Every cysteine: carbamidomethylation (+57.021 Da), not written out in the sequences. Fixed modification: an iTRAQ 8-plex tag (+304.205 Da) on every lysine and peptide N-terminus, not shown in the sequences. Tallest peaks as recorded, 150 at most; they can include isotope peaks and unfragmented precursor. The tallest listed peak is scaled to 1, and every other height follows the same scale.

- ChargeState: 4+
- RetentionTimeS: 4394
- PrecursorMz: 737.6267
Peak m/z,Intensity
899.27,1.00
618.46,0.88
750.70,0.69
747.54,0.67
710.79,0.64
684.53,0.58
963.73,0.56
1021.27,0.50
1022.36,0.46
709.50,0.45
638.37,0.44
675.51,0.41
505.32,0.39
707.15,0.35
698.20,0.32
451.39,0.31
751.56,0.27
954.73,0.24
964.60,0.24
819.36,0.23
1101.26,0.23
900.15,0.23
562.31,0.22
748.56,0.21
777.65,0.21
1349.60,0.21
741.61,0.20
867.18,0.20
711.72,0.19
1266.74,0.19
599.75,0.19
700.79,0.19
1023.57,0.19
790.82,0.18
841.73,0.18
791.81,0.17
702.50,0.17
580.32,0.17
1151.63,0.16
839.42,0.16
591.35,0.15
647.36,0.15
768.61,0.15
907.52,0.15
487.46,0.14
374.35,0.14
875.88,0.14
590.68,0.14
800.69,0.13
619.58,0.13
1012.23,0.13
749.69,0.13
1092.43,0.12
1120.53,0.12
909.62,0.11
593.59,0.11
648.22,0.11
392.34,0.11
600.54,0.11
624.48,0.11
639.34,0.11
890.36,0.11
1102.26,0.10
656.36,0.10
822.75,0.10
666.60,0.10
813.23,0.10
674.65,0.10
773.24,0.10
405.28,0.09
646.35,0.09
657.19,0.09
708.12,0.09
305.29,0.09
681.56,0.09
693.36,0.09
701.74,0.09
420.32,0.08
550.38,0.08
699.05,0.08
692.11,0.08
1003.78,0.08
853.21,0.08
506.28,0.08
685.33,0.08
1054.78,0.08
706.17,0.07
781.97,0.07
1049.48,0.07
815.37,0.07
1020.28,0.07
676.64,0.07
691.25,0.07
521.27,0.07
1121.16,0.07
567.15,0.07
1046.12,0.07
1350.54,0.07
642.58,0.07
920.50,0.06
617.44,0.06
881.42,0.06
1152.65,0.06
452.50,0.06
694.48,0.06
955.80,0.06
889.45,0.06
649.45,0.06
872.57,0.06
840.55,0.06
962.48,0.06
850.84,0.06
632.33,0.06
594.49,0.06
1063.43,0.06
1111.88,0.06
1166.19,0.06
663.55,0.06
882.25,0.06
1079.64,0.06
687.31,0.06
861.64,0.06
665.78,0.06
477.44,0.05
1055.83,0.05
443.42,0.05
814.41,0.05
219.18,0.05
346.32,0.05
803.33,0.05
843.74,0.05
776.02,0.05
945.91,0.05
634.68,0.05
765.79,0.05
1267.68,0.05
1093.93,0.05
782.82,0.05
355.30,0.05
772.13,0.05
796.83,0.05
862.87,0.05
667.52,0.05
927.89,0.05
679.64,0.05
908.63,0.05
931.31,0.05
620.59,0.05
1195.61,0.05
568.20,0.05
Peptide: no confident match

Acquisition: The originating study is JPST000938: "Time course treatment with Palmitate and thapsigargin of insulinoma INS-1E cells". The biological source of the sample is Rattus rattus. Sample details: material: INS-1E insulinoma cells; strain: INS-1E. Peptides were produced with trypsin as the protease. Fragment spectra were generated by CID and measured on LTQ Orbitrap Velos. Fragment m/z values are accurate only to about 0.5.